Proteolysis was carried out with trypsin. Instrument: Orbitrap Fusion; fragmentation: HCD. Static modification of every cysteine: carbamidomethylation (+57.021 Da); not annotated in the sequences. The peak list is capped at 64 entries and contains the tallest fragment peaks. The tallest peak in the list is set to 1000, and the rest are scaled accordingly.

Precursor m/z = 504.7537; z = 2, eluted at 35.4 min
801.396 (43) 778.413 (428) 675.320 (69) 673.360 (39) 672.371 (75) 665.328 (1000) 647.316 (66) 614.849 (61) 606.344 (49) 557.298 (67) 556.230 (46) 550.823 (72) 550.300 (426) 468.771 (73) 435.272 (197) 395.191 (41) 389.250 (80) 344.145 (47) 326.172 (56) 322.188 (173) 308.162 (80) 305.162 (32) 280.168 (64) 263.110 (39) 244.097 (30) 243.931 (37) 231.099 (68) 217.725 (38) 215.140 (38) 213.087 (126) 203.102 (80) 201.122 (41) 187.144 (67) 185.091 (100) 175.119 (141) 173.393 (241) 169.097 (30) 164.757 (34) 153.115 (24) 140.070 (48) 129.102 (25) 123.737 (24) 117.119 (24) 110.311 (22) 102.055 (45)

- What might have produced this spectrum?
  1. ETIDDLFR, 0.99

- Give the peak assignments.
  - 665.328: y(5)
- 778.413: y(6)
- 550.300: y(4)
- 435.272: y(3)
- 322.188: y(2)
- 175.119: y(1)
- 213.087: b(2)-H2O
- 203.102: a(2)
- 231.099: b(2)
- 187.144: int. TI-CO
- 647.316: y(5)-H2O
- 326.172: b(3)-H2O
- 344.145: int. IDD
- 556.230: b(5)-H2O
- 102.055: a(1)
- 215.140: int. TI
- 305.162: y(2)-NH3